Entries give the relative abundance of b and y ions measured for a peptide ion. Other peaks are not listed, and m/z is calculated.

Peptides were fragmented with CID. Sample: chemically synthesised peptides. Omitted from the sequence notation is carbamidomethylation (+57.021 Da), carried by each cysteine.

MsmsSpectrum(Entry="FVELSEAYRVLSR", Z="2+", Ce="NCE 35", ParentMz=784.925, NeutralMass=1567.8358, ms2=[(247.144, 11, "b_2"), (262.151, 5, "y_2"), (375.235, 9, "y_3"), (376.187, 17, "b_3"), (397.238, 2, "y_6^2+"), (432.756, 28, "y_7^2+"), (474.303, 24, "y_4"), (489.271, 5, "b_4"), (497.277, 5, "y_8^2+"), (540.793, 7, "y_9^2+"), (548.277, 8, "b_9^2+"), (576.303, 3, "b_5"), (597.811, 100, "b_10^2+"), (630.405, 3, "y_5"), (654.353, 5, "b_11^2+"), (661.857, 19, "y_11^2+"), (697.869, 3, "b_12^2+"), (705.345, 3, "b_6"), (711.391, 10, "y_12^2+"), (776.383, 83, "b_7"), (793.468, 2, "y_6"), (864.505, 13, "y_7"), (939.446, 3, "b_8"), (993.548, 5, "y_8"), (1080.580, 7, "y_9"), (1095.547, 35, "b_9"), (1193.664, 3, "y_10"), (1194.615, 9, "b_10"), (1307.699, 14, "b_11"), (1322.706, 3, "y_11"), (1394.731, 21, "b_12")])

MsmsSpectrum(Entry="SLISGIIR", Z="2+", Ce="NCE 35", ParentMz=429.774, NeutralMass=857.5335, ms2=[(175.119, 2, "y_1"), (201.123, 50, "b_2"), (288.203, 5, "y_2"), (314.207, 32, "b_3"), (329.716, 17, "y_6^2+"), (386.258, 2, "y_7^2+"), (401.239, 20, "b_4"), (458.261, 24, "b_5"), (545.341, 64, "y_5"), (571.345, 4, "b_6"), (658.425, 100, "y_6"), (684.429, 3, "b_7")])

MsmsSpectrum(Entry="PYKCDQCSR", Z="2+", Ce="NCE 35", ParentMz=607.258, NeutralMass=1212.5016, ms2=[(175.119, 1, "y_1"), (261.123, 14, "b_2"), (262.151, 4, "y_2"), (275.128, 2, "b_4^2+"), (389.218, 10, "b_3"), (413.153, 2, "y_6^2+"), (422.182, 8, "y_3"), (476.686, 2, "b_7^2+"), (477.200, 67, "y_7^2+"), (520.202, 2, "b_8^2+"), (549.249, 10, "b_4"), (550.240, 59, "y_4"), (558.732, 38, "y_8^2+"), (664.276, 37, "b_5"), (665.267, 30, "y_5"), (792.334, 4, "b_6"), (825.298, 100, "y_6"), (952.365, 3, "b_7"), (953.393, 42, "y_7"), (1039.397, 4, "b_8"), (1116.456, 5, "y_8")])

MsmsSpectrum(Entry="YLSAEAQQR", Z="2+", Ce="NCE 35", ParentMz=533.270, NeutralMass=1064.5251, ms2=[(175.119, 1, "y_1"), (277.155, 22, "b_2"), (303.178, 5, "y_2"), (364.187, 7, "b_3"), (395.196, 7, "y_7^2+"), (431.236, 9, "y_3"), (435.224, 2, "b_4"), (451.738, 3, "y_8^2+"), (502.273, 15, "y_4"), (564.266, 5, "b_5"), (631.316, 18, "y_5"), (635.304, 3, "b_6"), (702.353, 14, "y_6"), (763.362, 3, "b_7"), (789.385, 100, "y_7"), (891.421, 2, "b_8"), (902.469, 1, "y_8")])

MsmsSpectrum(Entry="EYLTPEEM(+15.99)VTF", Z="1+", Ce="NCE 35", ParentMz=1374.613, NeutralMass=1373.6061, ms2=[(513.238, 2, "y_4"), (604.298, 4, "b_5"), (642.280, 2, "y_5"), (733.340, 3, "b_6"), (862.383, 5, "b_7"), (868.376, 100, "y_7"), (969.423, 29, "y_8"), (1009.418, 8, "b_8"), (1082.507, 9, "y_9"), (1108.487, 36, "b_9"), (1209.534, 25, "b_10")])

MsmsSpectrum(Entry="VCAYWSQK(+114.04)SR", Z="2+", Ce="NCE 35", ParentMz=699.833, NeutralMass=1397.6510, ms2=[(260.106, 18, "b_2"), (262.151, 11, "y_2"), (331.143, 33, "b_3"), (453.233, 4, "y_6^2+"), (494.207, 20, "b_4"), (504.289, 29, "y_3"), (534.765, 3, "y_7^2+"), (570.283, 19, "y_8^2+"), (632.347, 29, "y_4"), (650.299, 39, "y_9^2+"), (680.286, 30, "b_5"), (719.379, 99, "y_5"), (767.318, 4, "b_6"), (895.377, 6, "b_7"), (905.459, 100, "y_6"), (1068.522, 47, "y_7"), (1137.515, 13, "b_8"), (1139.559, 56, "y_8"), (1224.547, 9, "b_9")])